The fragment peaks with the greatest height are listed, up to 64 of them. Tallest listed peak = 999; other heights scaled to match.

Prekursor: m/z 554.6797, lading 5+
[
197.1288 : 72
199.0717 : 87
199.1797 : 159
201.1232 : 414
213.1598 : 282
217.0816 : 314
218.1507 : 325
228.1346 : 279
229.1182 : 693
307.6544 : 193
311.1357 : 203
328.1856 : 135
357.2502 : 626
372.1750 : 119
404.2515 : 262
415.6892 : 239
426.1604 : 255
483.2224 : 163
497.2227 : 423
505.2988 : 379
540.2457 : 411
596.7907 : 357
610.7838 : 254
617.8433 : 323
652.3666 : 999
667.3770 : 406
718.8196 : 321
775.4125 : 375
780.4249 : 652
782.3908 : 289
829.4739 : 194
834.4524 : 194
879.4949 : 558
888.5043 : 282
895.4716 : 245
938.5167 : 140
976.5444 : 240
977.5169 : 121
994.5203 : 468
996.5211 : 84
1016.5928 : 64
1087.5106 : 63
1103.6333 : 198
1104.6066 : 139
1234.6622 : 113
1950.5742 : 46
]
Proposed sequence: RGREDESYNISEVMSKEEILSVAK (high)
Modifications: none; Backbone bonds with an ion: 12 of 23; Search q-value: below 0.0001; Stretches of unproven order: R1-D5, N9-I10, S11-E12, E17-L20, S21-V22, A23-K24
Ions assigned: 201.1232 y2-NH3 | 218.1507 y2 | 307.6544 b5(2+) | 372.1750 b6(2+) | 404.2515 y4 | 415.6892 b7(2+) | 497.2227 b8(2+) | 610.7838 b10(2+) | 617.8433 y11(2+) | 667.3770 y12(2+) | 718.8196 b12(2+) | 775.4125 y14(2+) | 888.5043 y8 | 1016.5928 y9 | 1103.6333 y10 | 1234.6622 y11

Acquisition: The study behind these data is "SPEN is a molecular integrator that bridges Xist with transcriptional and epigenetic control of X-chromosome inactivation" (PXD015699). The biological material was derived from Mus musculus. The sample: material: nuclear extract; extract: GFP-trap immunoprecipitate. Digestion: trypsin. Spectra were recorded on Q Exactive HF-X using HCD fragmentation.